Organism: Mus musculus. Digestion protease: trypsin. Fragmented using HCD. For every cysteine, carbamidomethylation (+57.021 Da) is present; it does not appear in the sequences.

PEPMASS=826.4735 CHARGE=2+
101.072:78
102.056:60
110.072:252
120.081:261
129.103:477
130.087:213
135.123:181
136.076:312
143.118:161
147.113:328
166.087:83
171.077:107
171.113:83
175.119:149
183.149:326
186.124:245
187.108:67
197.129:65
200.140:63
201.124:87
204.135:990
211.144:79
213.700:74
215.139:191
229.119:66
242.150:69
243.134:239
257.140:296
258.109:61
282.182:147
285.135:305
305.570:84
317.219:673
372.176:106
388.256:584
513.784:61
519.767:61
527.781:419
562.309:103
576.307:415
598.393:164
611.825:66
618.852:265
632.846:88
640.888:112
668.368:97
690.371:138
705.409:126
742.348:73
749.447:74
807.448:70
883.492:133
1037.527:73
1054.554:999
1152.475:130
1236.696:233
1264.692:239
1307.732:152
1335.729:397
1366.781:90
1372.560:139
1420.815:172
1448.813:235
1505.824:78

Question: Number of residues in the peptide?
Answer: Its length is 15 residues.

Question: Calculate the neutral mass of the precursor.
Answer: 1650.932 Da. Working: subtract the proton mass 1.00728 from the m/z, then multiply by 2.

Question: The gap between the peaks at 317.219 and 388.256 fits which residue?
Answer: Gap: 71.037 | Match: alanine (A) | Residue mass: 71.037

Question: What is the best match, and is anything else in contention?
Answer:
1. IEEIRLEGNPIALGK (0.99)

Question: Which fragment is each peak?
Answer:
| m/z | ion |
|---|---|
| 102.056 | immonium E |
| 129.103 | y1-H2O |
| 130.087 | y1-NH3 |
| 143.118 | int LG-CO |
| 147.113 | y1 |
| 171.113 | int LG |
| 183.149 | int PI-CO |
| 186.124 | y2-H2O |
| 187.108 | y2-NH3 |
| 204.135 | y2 |
| 211.144 | int PI |
| 215.139 | a2 |
| 242.150 | int ALG |
| 243.134 | b2 |
| 282.182 | int PIA |
| 317.219 | y3 |
| 372.176 | b3 |
| 388.256 | y4 |
| 527.781 | b9^2 |
| 576.307 | b10^2 |
| 598.393 | y6 |
| 632.846 | b11^2 |
| 640.888 | y12^2 |
| 668.368 | b12^2 |
| 705.409 | y13^2 |
| 883.492 | b7 |
| 1037.527 | b9-NH3 |
| 1054.554 | b9 |
| 1236.696 | a11 |
| 1264.692 | b11 |
| 1307.732 | a12 |
| 1335.729 | b12 |
| 1420.815 | a13 |
| 1448.813 | b13 |
| 1505.824 | b14 |